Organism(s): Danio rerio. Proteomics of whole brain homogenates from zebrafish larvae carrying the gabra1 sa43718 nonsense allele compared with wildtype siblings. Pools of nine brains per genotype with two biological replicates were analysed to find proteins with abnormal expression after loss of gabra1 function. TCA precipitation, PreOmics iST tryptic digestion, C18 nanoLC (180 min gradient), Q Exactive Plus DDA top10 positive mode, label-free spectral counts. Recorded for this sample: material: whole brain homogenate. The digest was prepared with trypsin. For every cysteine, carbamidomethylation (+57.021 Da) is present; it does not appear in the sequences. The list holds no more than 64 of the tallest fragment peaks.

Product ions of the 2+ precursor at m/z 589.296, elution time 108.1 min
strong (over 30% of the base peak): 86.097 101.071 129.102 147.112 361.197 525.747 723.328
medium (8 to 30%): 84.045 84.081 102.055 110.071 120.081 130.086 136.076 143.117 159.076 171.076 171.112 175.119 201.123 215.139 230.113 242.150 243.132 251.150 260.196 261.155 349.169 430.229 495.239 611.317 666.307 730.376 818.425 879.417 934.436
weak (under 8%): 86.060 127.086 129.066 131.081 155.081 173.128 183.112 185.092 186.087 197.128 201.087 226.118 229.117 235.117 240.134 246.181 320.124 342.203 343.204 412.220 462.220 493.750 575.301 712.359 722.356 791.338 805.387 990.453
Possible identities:
1. GLQGVGPGYSDK (0.99)
Modifications: none
Share of listed intensity explained: 47%
Cleavages seen: 6 of 11
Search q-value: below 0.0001
Organism: Danio rerio
Ion assignments: 86.10 imm. L/I | 129.10 y1-H2O | 101.07 imm. Q | 147.11 y1 | 723.33 y7 | 84.05 imm. Q-NH3 | 143.12 a2 | 84.08 imm. K-NH3 | 136.08 imm. Y | 879.42 y9 | 130.09 y1-NH3 | 666.31 y6 | 171.11 b2 | 495.24 y10-H2O²⁺ | 349.17 y3 | 990.45 y10-NH3